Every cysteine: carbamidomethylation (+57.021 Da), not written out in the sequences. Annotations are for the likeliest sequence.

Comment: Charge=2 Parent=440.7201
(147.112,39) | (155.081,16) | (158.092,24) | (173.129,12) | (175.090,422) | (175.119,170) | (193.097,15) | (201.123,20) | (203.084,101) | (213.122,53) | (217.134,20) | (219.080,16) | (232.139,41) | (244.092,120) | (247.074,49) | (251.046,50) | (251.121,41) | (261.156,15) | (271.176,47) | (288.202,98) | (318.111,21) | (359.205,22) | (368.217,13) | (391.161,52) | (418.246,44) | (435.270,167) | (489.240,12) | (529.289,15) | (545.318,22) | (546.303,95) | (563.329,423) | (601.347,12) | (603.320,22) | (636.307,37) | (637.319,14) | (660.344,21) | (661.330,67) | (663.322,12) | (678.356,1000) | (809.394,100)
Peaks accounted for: 175.119: y1, 288.202: y2, 435.270: y3, 563.329: y4, 678.356: y5, 809.394: y6, 203.084: b2, 318.111: b3, 158.092: y1-17, 271.176: y2-17, 418.246: y3-17, 545.318: y4-18, 546.303: y4-17, 660.344: y5-18, 661.330: y5-17, 175.090: a2, 219.080: internal-MD-28, 244.092: internal-DQ, 247.074: internal-MD, 391.161: internal-DQF
Proposed peptides:
1) AMDQFLR [0.99]
Calculated mass: 879.4273 Da
Intensity explained: 86%
Bond coverage: 6 of 6

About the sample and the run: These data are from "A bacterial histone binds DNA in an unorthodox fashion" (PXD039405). The sample: organism: Bdellovibrio bacteriovorus; material: cells; extract: whole cell extract; method: Q Exactive, HCD, 120 min gradient. Enzymatic digestion was performed using trypsin. Fragmentation | HCD.